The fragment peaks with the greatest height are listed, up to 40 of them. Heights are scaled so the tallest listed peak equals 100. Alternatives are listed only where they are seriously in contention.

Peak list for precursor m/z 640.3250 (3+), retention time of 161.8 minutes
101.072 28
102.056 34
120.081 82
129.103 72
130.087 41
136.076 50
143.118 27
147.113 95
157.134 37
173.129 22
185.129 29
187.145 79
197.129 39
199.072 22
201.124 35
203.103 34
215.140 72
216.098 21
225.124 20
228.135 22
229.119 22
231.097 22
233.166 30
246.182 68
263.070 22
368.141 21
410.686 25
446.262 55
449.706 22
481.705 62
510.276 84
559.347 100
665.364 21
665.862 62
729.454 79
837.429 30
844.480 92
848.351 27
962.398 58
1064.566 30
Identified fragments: 102.056: immonium E | 129.103: y1-H2O | 130.087: y1-NH3 | 147.113: y1 | 157.134: int. IA-CO | 185.129: int. IA | 199.072: b2-CH4SO | 201.124: int. DL-CO | 228.135: int. LN | 229.119: int. DL | 246.182: y2 | 263.070: b2 | 368.141: b6++ | 446.262: y4 | 481.705: b8++ | 559.347: y5 | 729.454: y7 | 844.480: y8 | 848.351: b7 | 962.398: b8
Candidate: M(ox)DNSRDLNLDGIIAEVK
Confidence: firm, 99%
Modified residues: oxidation on M1 | Formula: C79H135N23O30S | Explained intensity: 55% | Measured neutral mass: 1917.953 Da

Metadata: Derived from Homo sapiens. Sample details: material: colorectal tissue, microdissected cells (FFPE); clinical group: cancer. The proteins underwent trypsin digestion. Fragmentation was done with HCD.